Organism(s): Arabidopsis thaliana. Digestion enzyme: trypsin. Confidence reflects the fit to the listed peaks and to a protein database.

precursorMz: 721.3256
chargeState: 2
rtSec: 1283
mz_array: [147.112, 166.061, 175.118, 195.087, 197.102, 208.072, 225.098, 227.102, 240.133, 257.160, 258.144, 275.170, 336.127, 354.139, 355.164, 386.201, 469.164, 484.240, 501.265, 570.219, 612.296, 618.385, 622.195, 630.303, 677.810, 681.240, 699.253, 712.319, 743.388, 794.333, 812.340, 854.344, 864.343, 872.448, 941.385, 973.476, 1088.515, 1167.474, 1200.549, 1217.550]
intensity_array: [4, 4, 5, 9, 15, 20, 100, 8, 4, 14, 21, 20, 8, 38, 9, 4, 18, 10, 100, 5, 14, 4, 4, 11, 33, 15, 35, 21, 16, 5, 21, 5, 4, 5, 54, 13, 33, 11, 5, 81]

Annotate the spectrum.
147.11: y1
197.10: a2
225.10: b2
227.10: int. EP
257.16: y2-18
258.14: y2-17
275.17: y2
336.13: b3-18
354.14: b3
386.20: y3-18
469.16: b4
484.24: y4-17
501.27: y4
570.22: b5
612.30: y5-18
630.30: y5
677.81: y11^2
681.24: b6-18
699.25: b6
712.32: parent-18^2
743.39: y6
794.33: b7-18
812.34: b7
872.45: y7
941.39: b8
973.48: y8
1088.52: y9
1167.47: b10
1217.55: y10

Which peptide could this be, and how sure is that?
SHEDTEIEPEQK 99%

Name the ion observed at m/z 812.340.
m/z 812.340 is b7: the first 7 residues (SHEDTEI), charge 1+.

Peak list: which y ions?
y1, y2, y4, y5, y6, y7, y8, y9, y10 and y11.